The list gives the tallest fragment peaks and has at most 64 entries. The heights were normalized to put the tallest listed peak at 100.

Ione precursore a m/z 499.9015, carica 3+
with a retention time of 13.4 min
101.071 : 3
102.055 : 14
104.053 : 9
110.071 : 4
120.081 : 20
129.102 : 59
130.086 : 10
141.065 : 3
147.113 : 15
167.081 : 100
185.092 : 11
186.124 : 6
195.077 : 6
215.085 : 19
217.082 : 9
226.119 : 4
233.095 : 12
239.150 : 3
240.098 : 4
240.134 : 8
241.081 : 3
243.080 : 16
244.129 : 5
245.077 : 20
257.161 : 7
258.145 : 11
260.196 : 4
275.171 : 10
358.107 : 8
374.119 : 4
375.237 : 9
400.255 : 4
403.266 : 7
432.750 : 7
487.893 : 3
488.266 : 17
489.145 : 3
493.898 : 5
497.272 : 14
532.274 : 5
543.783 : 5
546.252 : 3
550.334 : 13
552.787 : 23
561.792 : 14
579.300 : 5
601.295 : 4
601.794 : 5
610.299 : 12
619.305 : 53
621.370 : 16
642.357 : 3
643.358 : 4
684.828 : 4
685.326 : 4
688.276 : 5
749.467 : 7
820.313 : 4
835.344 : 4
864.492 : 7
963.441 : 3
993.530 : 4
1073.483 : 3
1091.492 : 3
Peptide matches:
#1 EMDEEDKAFKQK | 99%
Calculated mass: 1496.6817 Da | Bond coverage: 11 of 11 | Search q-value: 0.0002 | Species: Homo sapiens | Order taken from the database: none
Annotated peaks:
  129.102 y1-18
  619.305 y10^2+
  552.787 y9-18^2+
  245.077 int. DE
  120.081 imm(F)
  488.266 y8-18^2+
  243.080 b2-18
  621.370 y5
  147.113 y1
  561.792 y9^2+
  497.272 y8^2+
  102.055 a1
  550.334 y4
  233.095 a2
  610.299 y10-18^2+
  258.145 y2-17
  130.086 y1-17
  275.171 y2
  217.082 int. DE-28
  375.237 y6^2+
  104.053 imm(M)
  358.107 b3-18
  403.266 y3
  257.161 y2-18
  749.467 y6
  432.750 y7^2+
  864.492 y7
  244.129 int. DK
  493.898 prec-18^3+
  374.119 int. DEE
  685.326 y11^2+ isotope
  993.530 y8
  684.828 y11^2+
  101.071 imm(Q)
  489.145 int. DEED

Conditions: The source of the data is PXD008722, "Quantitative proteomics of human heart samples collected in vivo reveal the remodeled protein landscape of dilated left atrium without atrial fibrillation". The sample was obtained from Homo sapiens. The sample was digested using trypsin. Acquisition: HCD on Q Exactive.